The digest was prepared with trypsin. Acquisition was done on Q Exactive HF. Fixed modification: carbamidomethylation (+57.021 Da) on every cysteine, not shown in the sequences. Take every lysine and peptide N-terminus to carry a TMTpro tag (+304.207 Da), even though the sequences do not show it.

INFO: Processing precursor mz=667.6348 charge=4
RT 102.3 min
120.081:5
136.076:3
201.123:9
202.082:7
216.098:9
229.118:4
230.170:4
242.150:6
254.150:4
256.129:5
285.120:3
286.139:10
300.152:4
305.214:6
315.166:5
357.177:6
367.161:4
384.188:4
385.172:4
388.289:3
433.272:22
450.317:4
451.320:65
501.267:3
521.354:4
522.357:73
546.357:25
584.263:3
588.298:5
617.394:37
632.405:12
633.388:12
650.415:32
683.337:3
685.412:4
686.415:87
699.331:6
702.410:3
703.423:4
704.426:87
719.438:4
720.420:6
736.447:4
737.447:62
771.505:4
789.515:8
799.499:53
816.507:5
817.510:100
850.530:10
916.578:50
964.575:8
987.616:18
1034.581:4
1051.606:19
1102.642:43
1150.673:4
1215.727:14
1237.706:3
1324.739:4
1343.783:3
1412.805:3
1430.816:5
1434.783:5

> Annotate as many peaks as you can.
451.320 = y1 +K | 522.357 = y2 +A | 650.415 = y3 +Q | 737.447 = y4 +S | 850.530 = y5 +L | 964.575 = y6 +N | 1051.606 = y7 +S | 1150.673 = y8 +V | 1237.706 = y9 +S | 1324.739 = y10 +S | 433.272 = b1 +Q | 546.357 = b2 +L | 617.394 = b3 +A | 704.426 = b4 +S | 817.510 = b5 +L | 916.578 = b6 +V | 987.616 = b7 +A | 1102.642 = b8 +D | 1215.727 = b9 +L | 1343.783 = b10 +Q | 1430.816 = b11 +S | 632.405 = y3-H2O | 633.388 = y3-NH3 | 719.438 = y4-H2O | 720.420 = y4-NH3 | 1034.581 = y7-NH3 | 1434.783 = y11-H2O | 686.415 = b4-H2O | 799.499 = b5-H2O | 1412.805 = b11-H2O | 789.515 = a5 | 201.123 = int SL | 202.082 = int SN | 216.098 = int QS | 229.118 = int DL | 242.150 = int LQ | 286.139 = int VAD | 315.166 = int SNL | 357.177 = int DLQ | 305.214 = whole tag

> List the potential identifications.
QLASLVADLQSSVSNLSQAK
Assignment confidence: confident, 99%
Lower-ranked matches: none

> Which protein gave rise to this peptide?
Nuclear mitotic apparatus protein 1 (Numa1, F1LW91), residues 461 to 480.

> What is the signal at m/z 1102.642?
The peak at m/z 1102.642 is assigned to b8, which represents the first 8 residues (QLASLVAD), charge 1+.

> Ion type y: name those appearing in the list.
y1, y2, y3, y4, y5, y6, y7, y8, y9 and y10.

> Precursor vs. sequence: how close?
The m/z should be 667.6348 in theory, so the error is 0.0 ppm.